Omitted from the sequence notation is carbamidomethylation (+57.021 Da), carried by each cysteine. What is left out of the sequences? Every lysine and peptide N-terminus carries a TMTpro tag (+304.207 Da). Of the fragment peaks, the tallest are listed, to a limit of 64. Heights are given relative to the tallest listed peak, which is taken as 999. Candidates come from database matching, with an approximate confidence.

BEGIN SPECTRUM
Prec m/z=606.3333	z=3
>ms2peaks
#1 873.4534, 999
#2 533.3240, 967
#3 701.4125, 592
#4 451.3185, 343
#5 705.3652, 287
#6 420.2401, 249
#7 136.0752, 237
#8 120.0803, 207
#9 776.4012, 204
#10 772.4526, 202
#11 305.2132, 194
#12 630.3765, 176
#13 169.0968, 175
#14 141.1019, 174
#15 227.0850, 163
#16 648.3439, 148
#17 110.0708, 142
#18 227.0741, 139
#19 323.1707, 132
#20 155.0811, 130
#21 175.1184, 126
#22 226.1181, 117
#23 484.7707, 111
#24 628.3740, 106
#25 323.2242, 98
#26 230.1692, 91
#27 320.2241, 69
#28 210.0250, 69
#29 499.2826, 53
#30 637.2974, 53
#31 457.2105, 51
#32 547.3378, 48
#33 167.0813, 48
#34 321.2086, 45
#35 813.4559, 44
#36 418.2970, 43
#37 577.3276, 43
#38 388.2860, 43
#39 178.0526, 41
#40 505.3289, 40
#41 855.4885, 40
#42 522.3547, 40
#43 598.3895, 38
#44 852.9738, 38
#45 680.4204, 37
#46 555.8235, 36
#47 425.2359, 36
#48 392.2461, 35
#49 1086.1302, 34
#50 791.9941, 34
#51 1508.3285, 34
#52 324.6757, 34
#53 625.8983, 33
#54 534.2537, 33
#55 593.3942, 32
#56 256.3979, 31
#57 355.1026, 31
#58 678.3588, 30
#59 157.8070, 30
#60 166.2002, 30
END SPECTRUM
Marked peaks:
- 120.0803: immonium F
- 141.1019: internal PA-CO
- 155.0811: internal GP
- 169.0968: internal PA
- 175.1184: y1
- 226.1181: internal PAG
- 305.2132: whole tag
- 323.1707: internal PAGP
- 324.6757: y6++
- 392.2461: a1
- 420.2401: b1
- 505.3289: a2
- 533.3240: b2
- 630.3765: b3
- 648.3439: y6
- 701.4125: b4
- 705.3652: y7
- 772.4526: b5
- 776.4012: y8
- 855.4885: b6-H2O
- 873.4534: y9
Rank 1: DLPAATAPAGPASFAR
Assignment confidence: almost certain
Modified residues: only the fixed ones | Molecular formula: C75[13C]7H130N20[15N]2O24 | Share of listed intensity explained: 66% | Cleavages seen: 10 of 15 | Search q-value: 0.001 | Precursor neutral mass: 1815.978 Da

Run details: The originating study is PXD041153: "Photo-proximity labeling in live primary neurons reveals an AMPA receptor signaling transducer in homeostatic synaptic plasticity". Organism: Rattus norvegicus. Sample details: material: primary neurons. Protein digestion was performed with trypsin. Data were collected on Orbitrap Exploris 480. Multiply charged fragments may be listed at their singly charged m/z, since the data were charge-deconvoluted.